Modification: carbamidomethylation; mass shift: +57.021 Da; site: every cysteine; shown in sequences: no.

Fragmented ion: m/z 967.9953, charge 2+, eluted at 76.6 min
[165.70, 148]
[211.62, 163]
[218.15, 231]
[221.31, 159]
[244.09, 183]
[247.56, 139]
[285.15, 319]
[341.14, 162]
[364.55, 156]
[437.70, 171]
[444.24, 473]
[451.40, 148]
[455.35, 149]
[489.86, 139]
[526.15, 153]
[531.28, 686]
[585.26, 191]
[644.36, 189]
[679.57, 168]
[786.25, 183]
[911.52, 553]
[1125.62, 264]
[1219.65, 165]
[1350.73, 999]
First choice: VNAGDQPGADVGPLISPEAK 90%
Elemental formula: C83H135N23O30
Calculated mass: 1933.9745 Da
Intensity explained: 68%
Bond coverage: 8 of 19
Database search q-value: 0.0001
Taxon: Sparus aurata
Order not shown by the fragments: V1-A3, G4-Q6, P7-A9, D10-V11, G12-L14, P17-E18, A19-K20
Peak identities:
mz,ion
218.15,y2
244.09,internal DQ
285.15,b3
341.14,internal DQP
444.24,y4
531.28,y5
585.26,b6
644.36,y6
911.52,y9
1125.62,y11
1350.73,y14

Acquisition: The sample is from Sparus aurata. Experimental condition: material: liver; trial: net handling; time: 45 days. Protein digestion was performed with trypsin. Data acquired on Q Exactive.